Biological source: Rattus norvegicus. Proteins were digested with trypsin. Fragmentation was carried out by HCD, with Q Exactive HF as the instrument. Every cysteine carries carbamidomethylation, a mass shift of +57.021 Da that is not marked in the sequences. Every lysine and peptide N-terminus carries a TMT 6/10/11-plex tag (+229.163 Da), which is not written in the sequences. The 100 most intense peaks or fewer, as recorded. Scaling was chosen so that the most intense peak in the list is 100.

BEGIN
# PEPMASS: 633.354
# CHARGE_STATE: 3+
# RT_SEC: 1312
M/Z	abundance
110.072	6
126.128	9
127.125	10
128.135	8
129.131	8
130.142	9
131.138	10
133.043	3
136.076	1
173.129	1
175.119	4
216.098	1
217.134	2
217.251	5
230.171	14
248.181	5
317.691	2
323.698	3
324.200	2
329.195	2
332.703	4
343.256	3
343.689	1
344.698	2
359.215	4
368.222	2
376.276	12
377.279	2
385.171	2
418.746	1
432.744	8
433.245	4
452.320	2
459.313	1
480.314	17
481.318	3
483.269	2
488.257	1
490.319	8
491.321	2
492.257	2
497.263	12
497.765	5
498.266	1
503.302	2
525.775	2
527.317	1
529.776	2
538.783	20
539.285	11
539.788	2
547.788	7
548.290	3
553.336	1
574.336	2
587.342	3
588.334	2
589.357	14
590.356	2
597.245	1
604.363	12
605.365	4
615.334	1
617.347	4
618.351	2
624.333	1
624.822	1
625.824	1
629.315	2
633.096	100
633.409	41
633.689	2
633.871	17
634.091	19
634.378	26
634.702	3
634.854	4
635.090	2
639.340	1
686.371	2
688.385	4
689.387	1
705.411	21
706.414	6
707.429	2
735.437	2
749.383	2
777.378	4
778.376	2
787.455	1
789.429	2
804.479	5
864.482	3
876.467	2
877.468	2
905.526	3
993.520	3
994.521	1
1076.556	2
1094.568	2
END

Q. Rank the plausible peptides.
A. LHPSAEETVTNNK [high, 99%]

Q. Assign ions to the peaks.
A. 376.276 is y1; 490.319 is y2; 604.363 is y3; 705.411 is y4; 804.479 is y5; 905.526 is y6; 343.256 is b1; 480.314 is b2; 332.703 is b4^2+; 735.437 is b5; 368.222 is b5^2+; 864.482 is b6; 432.744 is b6^2+; 993.520 is b7; 497.263 is b7^2+; 1094.568 is b8; 547.788 is b8^2+; 688.385 is y4-17; 344.698 is y4-17^2+; 787.455 is y5-17; 323.698 is b4-18^2+; 359.215 is b5-18^2+; 488.257 is b7-18^2+; 1076.556 is b8-18; 538.783 is b8-18^2+; 452.320 is a2; 216.098 is int TN; 385.171 is int PSAE; 110.072 is immonium H; 230.171 is whole tag; 126.128 is reporter; 127.125 is reporter; 128.135 is reporter; 129.131 is reporter; 130.142 is reporter; 131.138 is reporter; 324.200 is b4-18^2+ 13C; 377.279 is y1 13C; 433.245 is b6^2+ 13C; 481.318 is b2 13C; 491.321 is y2 13C; 497.765 is b7^2+ 13C; 498.266 is b7^2+ 13C2; 539.285 is b8-18^2+ 13C; 539.788 is b8-18^2+ 13C2; 548.290 is b8^2+ 13C; 605.365 is y3 13C; 689.387 is y4-17 13C; 706.414 is y4 13C; 994.521 is b7 13C

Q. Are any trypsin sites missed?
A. Zero missed sites.

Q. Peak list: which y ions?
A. y1, y2, y3, y4, y5 and y6.

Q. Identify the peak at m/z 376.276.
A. Ion y1 is the peak at m/z 376.276: the last residue (K), charge 1+.

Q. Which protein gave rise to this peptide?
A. Nuclear receptor coactivator 7 (Ncoa7, F1LWN1), residues 593 to 605 (not unique: other genes encoding it, 1).